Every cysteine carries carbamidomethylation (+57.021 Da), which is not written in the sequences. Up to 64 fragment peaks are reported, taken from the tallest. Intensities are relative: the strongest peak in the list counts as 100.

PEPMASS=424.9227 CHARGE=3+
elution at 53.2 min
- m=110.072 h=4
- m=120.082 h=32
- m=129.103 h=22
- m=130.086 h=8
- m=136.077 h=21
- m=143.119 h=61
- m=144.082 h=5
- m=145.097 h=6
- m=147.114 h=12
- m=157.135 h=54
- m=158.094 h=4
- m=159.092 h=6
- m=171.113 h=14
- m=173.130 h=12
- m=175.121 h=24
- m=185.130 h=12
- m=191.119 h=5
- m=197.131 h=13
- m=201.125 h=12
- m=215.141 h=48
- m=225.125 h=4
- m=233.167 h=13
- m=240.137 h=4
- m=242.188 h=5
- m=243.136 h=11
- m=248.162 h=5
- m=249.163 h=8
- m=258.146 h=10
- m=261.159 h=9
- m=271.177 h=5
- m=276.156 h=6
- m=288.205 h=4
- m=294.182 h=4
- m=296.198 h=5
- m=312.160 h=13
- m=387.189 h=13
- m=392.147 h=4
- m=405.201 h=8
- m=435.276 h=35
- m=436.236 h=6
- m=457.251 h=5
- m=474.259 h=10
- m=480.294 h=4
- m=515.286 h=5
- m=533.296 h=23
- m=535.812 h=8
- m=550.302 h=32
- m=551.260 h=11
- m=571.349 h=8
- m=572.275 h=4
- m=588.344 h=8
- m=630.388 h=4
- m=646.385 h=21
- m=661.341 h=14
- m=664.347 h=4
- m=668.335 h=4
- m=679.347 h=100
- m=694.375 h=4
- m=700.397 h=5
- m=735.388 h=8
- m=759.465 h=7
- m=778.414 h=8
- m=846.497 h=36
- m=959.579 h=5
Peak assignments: y1 +K at 147.114, y2 +E at 276.156, y3 +E at 405.201, y4 +K at 533.296, y5 +I at 646.385, y6 +L at 759.465, y7 +S at 846.497, y8 +I at 959.579, y8(2+) at 480.294, b2 +AL at 185.130, y1-18 at 129.103, y1-17 at 130.086, y2-18 at 258.146, y3-18 at 387.189, y4-18 at 515.286, y9-18(2+) at 535.812, a2 at 157.135
Candidates: {"ALEISLIKEEK": "99%"}
Precursor mass error: +9.9 ppm
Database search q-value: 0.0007

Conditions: Digestion protease: trypsin. MS2 spectra: HCD, acquired on Orbitrap Fusion Lumos.